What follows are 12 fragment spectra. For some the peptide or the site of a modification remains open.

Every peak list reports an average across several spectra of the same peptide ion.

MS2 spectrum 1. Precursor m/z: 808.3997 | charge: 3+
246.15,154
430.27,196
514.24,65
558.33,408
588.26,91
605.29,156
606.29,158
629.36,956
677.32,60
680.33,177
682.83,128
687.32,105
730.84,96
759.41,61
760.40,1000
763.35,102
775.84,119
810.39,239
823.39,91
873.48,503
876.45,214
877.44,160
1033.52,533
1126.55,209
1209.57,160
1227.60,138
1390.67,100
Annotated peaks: y2+ = 246.15 | y4+ = 430.27 | y5+ = 558.33 | b12-H2O++ = 605.29 | y6+ = 629.36 | b7+ = 680.33 | y12++ = 730.84 | y7+ = 760.40 | b14++ = 775.84 | b15-H2O++ = 823.39 | y8+ = 873.48 | b9+ = 876.45 | b9+ M+1 = 877.44 | y9+ = 1033.52 | b11+ = 1126.55 | b12-H2O+ = 1209.57 | b12+ = 1227.60 | b13+ = 1390.67
Peptide candidates: {"VVASGHEPVSYTYC(+57.02)LMAQALAR": "99%"}

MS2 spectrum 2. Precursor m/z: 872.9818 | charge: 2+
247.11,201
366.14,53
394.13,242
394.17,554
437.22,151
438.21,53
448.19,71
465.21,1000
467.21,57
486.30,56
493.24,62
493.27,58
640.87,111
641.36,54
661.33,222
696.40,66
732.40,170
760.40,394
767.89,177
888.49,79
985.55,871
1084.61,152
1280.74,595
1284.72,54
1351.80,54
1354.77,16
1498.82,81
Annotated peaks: b2+ = 247.11 | internal-M(+15.99)FA = 366.14 | b3+ = 394.17 | a4+ = 437.22 | a4+ M+1 = 438.21 | b4+ = 465.21 | y9++ = 493.27 | y12++ = 640.87 | y12++ M+1 = 641.36 | b6+ = 661.33 | b7-CH4SO+ = 696.40 | a7+ = 732.40 | b7+ = 760.40 | y8+ = 888.49 | y9+ = 985.55 | y10+ = 1084.61 | y12+ = 1280.74 | y14+ = 1498.82
Peptide candidates: {"VM(+15.99)FAPVVPPVMLAMVK": "90%"}

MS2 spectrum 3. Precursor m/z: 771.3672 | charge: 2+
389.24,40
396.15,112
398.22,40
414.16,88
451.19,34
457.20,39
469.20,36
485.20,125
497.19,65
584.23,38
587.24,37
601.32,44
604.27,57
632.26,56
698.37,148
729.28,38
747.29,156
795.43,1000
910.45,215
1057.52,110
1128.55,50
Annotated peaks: y3+ = 389.24 | b3-H2O+ = 396.15 | y7++ = 398.22 | b3+ = 414.16 | a4+ = 457.20 | internal-SYAF = 469.20 | b4+ = 485.20 | internal-YAFD = 497.19 | y5+ = 601.32 | a5+ = 604.27 | b5+ = 632.26 | y6+ = 698.37 | b6-H2O+ = 729.28 | b6+ = 747.29 | y7+ = 795.43 | y8+ = 910.45 | y9+ = 1057.52 | y10+ = 1128.55
Peptide candidates: {"YSYAFDPPPDTLR": "99%"}

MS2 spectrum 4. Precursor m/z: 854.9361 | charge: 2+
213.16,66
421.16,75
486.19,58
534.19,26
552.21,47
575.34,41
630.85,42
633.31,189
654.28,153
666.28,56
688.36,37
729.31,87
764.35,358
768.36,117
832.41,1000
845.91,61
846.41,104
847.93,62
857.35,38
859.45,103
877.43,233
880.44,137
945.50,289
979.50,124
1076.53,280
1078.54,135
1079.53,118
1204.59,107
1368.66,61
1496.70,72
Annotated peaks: b2+ = 213.16 | internal-EYQ = 421.16 | internal-PC(+57.02)LD = 486.19 | internal-EYQM = 552.21 | y5+ = 575.34 | b5+ = 633.31 | b6+ = 764.35 | y7+ = 832.41 | parent-H2O++ = 845.91 | parent-NH3++ = 846.41 | b7-H2O+ = 859.45 | b7+ = 877.43 | y8+ = 945.50 | y9+ = 1076.53 | y10+ = 1204.59 | y12+ = 1496.70
Peptide candidates: {"VIEYQMLPC(+57.02)LDLSK": "90%"}

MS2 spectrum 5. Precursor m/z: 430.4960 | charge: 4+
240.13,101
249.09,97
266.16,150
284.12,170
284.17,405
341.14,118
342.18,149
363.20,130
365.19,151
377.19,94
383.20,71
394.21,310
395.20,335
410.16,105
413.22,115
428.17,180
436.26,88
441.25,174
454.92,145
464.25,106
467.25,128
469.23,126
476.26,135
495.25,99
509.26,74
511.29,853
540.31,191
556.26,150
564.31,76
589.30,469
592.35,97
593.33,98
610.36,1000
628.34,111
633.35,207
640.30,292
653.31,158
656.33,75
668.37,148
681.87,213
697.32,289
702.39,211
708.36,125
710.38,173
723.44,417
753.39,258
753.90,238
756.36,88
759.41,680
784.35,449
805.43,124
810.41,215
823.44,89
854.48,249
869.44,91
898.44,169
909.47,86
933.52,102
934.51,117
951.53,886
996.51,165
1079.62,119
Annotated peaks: y2-H2O+ = 266.16 | internal-PGE = 284.12 | y2+ = 284.17 | internal-GPGE = 341.14 | internal-PMI = 342.18 | internal-VQH = 365.19 | y3-H2O+ = 394.21 | y3-NH3+ = 395.20 | internal-PMIV = 441.25 | y12+++ = 454.92 | internal-VVQH = 464.25 | y8++ = 476.26 | internal-PGEKP = 509.26 | y9++ = 540.31 | y5-NH3+ = 593.33 | y5+ = 610.36 | y11++ = 633.35 | internal-PGEKPM = 640.30 | internal-PMIVVQ = 668.37 | y12++ = 681.87 | y13++ = 710.38 | y6+ = 723.44 | y14++ = 753.90 | y7+ = 854.48 | y8-NH3+ = 934.51 | y8+ = 951.53 | b10+ = 996.51 | y9+ = 1079.62
Peptide candidates: {"VISGPGEKPMIVVQHK": "99%"}

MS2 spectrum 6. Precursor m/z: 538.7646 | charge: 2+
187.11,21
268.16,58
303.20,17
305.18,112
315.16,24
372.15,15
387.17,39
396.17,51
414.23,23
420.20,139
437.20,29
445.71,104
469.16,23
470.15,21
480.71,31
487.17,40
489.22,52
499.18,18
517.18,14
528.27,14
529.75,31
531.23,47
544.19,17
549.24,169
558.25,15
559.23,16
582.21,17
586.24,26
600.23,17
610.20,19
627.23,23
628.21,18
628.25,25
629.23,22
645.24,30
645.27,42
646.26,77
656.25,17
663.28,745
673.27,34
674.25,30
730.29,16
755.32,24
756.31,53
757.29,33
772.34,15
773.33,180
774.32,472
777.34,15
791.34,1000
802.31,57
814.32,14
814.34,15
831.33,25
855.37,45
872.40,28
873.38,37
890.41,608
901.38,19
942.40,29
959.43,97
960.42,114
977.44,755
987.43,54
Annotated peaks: b2+ = 187.11 | b3-H2O+ = 268.16 | y3+ = 305.18 | internal-SVQ = 315.16 | internal-QNE = 372.15 | y7-H2O++ = 387.17 | y7++ = 396.17 | b4+ = 414.23 | y4+ = 420.20 | y8-NH3++ = 437.20 | y8++ = 445.71 | y9-NH3++ = 480.71 | internal-QNED = 487.17 | y9++ = 489.22 | b5+ = 528.27 | parent-H2O++ = 529.75 | y5-H2O+ = 531.23 | y5+ = 549.24 | y6-H2O+ = 645.27 | y6-NH3+ = 646.26 | y6+ = 663.28 | b7+ = 772.34 | y7-H2O+ = 773.33 | y7-NH3+ = 774.32 | y7+ = 791.34 | y8-H2O+ = 872.40 | y8-NH3+ = 873.38 | y8+ = 890.41 | y9-H2O+ = 959.43 | y9-NH3+ = 960.42 | y9+ = 977.44
Peptide candidates: {"VSVQNEDGTK": "99%"}

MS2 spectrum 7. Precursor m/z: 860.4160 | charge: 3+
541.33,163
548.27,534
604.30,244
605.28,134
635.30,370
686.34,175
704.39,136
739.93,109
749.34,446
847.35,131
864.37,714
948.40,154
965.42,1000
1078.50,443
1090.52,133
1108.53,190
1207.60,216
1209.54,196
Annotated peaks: b6+ = 541.33 | y4+ = 548.27 | y10++ = 605.28 | y5+ = 635.30 | b7+ = 704.39 | y6+ = 749.34 | y7-NH3+ = 847.35 | y7+ = 864.37 | y8-NH3+ = 948.40 | y8+ = 965.42 | y9+ = 1078.50 | b11-H2O+ = 1090.52 | b11+ = 1108.53 | b12+ = 1207.60 | y10+ = 1209.54
Peptide candidates: {"TVLGGIYSTSEVYMLTDNSPEFR": "99%"}

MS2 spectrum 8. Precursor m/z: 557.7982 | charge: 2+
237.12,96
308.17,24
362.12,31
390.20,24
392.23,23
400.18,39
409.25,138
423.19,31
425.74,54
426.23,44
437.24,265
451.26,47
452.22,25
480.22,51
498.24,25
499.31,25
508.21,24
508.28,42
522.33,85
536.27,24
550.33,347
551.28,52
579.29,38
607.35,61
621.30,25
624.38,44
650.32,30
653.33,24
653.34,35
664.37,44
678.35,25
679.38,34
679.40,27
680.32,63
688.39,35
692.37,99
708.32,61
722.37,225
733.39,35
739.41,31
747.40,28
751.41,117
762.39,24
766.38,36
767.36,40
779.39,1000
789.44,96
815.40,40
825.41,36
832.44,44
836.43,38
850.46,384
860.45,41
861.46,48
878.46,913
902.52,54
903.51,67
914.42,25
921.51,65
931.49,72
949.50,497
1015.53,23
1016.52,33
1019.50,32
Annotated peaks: y2+ = 237.12 | internal-HIG = 308.17 | b8++ = 390.20 | a4+ = 409.25 | b4+ = 437.24 | internal-SLHI = 451.26 | a5+ = 522.33 | b5+ = 550.33 | b6+ = 607.35 | y7+ = 678.35 | b7+ = 722.37 | a8+ = 751.41 | b8+ = 779.39 | y8+ = 815.40 | a9+ = 850.46 | b9-H2O+ = 860.45 | b9+ = 878.46 | a10+ = 921.51 | b10-H2O+ = 931.49 | b10+ = 949.50
Peptide candidates: {"VSLHIGDGVAF": "99%"}

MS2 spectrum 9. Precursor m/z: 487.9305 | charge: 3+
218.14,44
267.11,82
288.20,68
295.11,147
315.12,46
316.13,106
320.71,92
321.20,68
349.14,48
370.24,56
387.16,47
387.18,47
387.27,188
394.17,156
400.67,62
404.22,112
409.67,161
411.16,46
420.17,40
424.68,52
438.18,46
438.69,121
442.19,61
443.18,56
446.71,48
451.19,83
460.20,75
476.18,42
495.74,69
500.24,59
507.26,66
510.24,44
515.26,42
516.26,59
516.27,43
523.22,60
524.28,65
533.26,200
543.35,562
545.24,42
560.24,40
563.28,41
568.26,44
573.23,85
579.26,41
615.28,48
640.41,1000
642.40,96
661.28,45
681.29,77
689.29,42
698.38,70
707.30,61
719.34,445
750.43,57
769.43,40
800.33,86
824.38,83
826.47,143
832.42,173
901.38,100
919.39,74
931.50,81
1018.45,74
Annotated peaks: a2+ = 267.11 | y2+ = 288.20 | b2+ = 295.11 | y6++ = 320.71 | y3-NH3+ = 370.24 | y3+ = 387.27 | b3+ = 394.17 | b4+ = 507.26 | y5+ = 543.35 | y6+ = 640.41 | y7+ = 769.43 | y8+ = 826.47 | b8-H2O+ = 901.38 | b8+ = 919.39
Peptide candidates: {"YMVIQ(+0.98)GEPGVVIR": "99%"}

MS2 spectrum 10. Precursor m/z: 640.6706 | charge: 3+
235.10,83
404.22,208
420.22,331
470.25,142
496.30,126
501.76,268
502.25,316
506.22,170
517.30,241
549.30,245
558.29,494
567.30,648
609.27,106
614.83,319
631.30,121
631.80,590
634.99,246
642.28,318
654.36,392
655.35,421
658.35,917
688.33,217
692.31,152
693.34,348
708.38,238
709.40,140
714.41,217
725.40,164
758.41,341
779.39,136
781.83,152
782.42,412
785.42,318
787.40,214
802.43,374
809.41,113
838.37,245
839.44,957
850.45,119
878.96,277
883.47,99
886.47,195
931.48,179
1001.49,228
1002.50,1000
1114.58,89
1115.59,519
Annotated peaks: y4+ = 404.22 | y9++ = 420.22 | y10++ = 501.76 | b5+ = 506.22 | y5+ = 517.30 | y11++ = 558.29 | y17+++ = 567.30 | y12++ = 614.83 | parent-NH3+++ = 634.99 | y6+ = 654.36 | y13++ = 658.35 | b7+ = 692.31 | b14-H2O++ = 693.34 | y7-NH3+ = 708.38 | y7+ = 725.40 | y15++ = 758.41 | y8+ = 782.42 | b16++ = 787.40 | y9+ = 839.44 | y17++ = 850.45 | y18++ = 878.96 | y10+ = 1002.50 | y11+ = 1115.59
Peptide candidates: {"YGPSTVSILYGGAHLGTAR": "99%"}

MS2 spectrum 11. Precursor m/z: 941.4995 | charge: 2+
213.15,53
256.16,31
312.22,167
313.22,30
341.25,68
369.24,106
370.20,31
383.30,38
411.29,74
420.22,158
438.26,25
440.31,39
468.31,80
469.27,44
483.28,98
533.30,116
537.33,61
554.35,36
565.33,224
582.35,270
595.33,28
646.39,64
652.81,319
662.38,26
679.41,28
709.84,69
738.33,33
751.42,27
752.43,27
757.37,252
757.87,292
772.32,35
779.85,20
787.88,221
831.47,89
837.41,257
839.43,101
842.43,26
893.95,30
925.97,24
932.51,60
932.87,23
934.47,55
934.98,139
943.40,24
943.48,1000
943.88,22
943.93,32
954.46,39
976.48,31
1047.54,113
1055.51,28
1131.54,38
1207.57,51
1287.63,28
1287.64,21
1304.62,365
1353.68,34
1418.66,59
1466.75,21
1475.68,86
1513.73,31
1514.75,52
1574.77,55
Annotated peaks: b3+ = 256.16 | a4+ = 341.25 | b4+ = 369.24 | b6+ = 595.33 | b8+ = 751.42 | y15++ = 757.37 | y15++ M+1 = 757.87 | y17++ = 842.43 | y11+ = 1131.54 | y13+ = 1287.64 | y15+ = 1513.73 | y15+ M+1 = 1514.75
Peptide candidates: {"VVGIPEGVSDADDVAAIVR": "90%"}

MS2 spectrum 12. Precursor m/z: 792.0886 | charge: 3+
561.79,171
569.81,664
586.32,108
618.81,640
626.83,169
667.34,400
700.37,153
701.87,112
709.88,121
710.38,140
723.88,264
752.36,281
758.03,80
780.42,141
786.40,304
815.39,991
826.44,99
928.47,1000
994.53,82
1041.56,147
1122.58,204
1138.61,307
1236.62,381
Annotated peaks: b11++ = 561.79 | y10++ = 569.81 | y5+ = 586.32 | b12++ = 618.81 | y11++ = 626.83 | b13++ = 667.34 | y6+ = 700.37 | b14++ = 723.88 | b15++ = 780.42 | parent-NH3+++ = 786.40 | y7+ = 815.39 | b7+ = 826.44 | y8+ = 928.47 | b9+ = 994.53 | y9+ = 1041.56 | b11+ = 1122.58 | y10+ = 1138.61 | b12+ = 1236.62
Peptide candidates: {"VFELLHSPAGANPIIN(+0.98)NSNLPR": "80%", "VFELLHSPAGANPIINN(+0.98)SNLPR": "10%"}
The peaks do not settle the modification site.

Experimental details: The sample was prepared from Zea mays. Fragmentation | CID.